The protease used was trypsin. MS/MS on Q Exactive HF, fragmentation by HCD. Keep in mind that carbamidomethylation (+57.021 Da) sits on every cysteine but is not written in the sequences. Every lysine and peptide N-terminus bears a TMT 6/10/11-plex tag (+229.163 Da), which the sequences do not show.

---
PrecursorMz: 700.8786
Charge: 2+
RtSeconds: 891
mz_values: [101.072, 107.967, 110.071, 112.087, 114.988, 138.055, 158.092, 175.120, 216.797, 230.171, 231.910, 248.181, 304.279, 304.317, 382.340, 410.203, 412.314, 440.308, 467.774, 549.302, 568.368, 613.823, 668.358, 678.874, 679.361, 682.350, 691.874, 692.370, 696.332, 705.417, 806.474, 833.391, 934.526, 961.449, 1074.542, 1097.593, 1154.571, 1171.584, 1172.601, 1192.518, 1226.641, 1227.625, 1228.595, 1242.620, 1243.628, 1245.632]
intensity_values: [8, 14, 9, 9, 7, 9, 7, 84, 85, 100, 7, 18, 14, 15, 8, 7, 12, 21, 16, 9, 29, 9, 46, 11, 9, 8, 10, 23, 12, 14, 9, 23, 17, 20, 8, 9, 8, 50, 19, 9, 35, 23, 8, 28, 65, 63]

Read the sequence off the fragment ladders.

The 2+ precursor at m/z 700.8786 corresponds to a neutral mass of 1399.743 Da.

y ions read from the C-terminal end; the starting point is water plus a proton (19.018):
y1 175.120: +156.102 = R
y? 696.332: +521.212 = a gap of unknown composition
y? 833.391: +137.059 = H
y? 961.449: +128.058 = Q
y? 1074.542: +113.093 = L/I
The last y ion falls 326.21 short of MH+, which corresponds to P with the terminal +229.16

b ladder, read from the N-terminal end, beginning with a proton (1.007):
b2 440.308: +439.301 = a gap that could be L/I + P, after taking off the terminal +229.16
b3 568.368: +128.060 = Q
b5 806.474: +238.106 = a gap that could be H + T
b6 934.526: +128.052 = Q
b7 1097.593: +163.067 = Y
b8 1226.641: +129.048 = E
What remains between the final b ion and the whole peptide (MH+, less water)? 156.10 = R

Given the precursor mass, the b ion at 806.474 and the y ion at 696.332 break bonds that are 101.05 apart: T

The matching peptide is PLQHTQYER; 1399.741 Da is its calculated mass. Telling L from I takes more than these masses.

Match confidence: near certain, 99%
Ions assigned: 101.072 (imm(Q)) | 110.071 (imm(H)) | 112.087 (imm(R-NH3)) | 158.092 (y1-NH3) | 175.120 (y1) | 230.171 (whole tag) | 412.314 (a2) | 440.308 (b2) | 467.774 (b6++) | 549.302 (b7++) | 568.368 (b3) | 613.823 (b8++) | 691.874 (p-H2O++) | 692.370 (p-NH3++) | 696.332 (y5) | 806.474 (b5) | 833.391 (y6) | 934.526 (b6) | 961.449 (y7) | 1074.542 (y8) | 1097.593 (b7) | 1226.641 (b8)